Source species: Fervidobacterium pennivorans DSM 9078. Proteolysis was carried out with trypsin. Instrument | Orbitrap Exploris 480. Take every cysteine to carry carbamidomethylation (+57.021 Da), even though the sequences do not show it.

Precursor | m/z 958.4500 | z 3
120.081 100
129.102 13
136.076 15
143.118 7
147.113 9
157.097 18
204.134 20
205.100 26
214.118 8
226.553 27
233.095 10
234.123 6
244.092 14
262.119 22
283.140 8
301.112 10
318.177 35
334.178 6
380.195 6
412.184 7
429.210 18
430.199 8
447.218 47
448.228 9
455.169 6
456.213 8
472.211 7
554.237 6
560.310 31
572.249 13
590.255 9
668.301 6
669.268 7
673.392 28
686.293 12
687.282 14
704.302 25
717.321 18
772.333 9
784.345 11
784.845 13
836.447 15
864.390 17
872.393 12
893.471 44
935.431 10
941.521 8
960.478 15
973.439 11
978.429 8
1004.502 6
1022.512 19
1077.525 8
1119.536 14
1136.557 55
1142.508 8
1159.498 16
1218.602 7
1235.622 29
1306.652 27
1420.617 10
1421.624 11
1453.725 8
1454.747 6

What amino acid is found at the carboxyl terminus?
K, that is, lysine.

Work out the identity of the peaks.
mz,ion
147.113,y1
204.134,y2
318.177,y3
447.218,y4
560.310,y5
673.392,y6
836.447,y7
893.471,y8
1022.512,y9
1136.557,y10
1235.622,y11
1306.652,y12
1453.725,y13
233.095,b2
590.255,b7
704.302,b8
872.393,b10
973.439,b11
1159.498,b13
1420.617,b15
129.102,y1-H2O
429.210,y4-H2O
430.199,y4-NH3
1004.502,y9-H2O
1119.536,y10-NH3
1218.602,y11-NH3
572.249,b7-H2O
686.293,b8-H2O
687.282,b8-NH3
205.100,a2
262.119,a3
214.118,int(VN)
244.092,int(NE)
283.140,int(NPA)
301.112,int(NEG)
334.178,int(GYL)
120.081,Imm-F
136.076,Imm-Y
1421.624,b15 iso1

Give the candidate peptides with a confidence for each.
TMGGGSVNPATGEFNFAVNEGYLIENGK [very high]

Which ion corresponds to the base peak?
m/z 120.081 is identified as Imm-F, representing the immonium ion of phenylalanine.

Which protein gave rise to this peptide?
Zn-dependent protease-like protein (Ferpe_1909, H9UEL5), residues 375 to 402.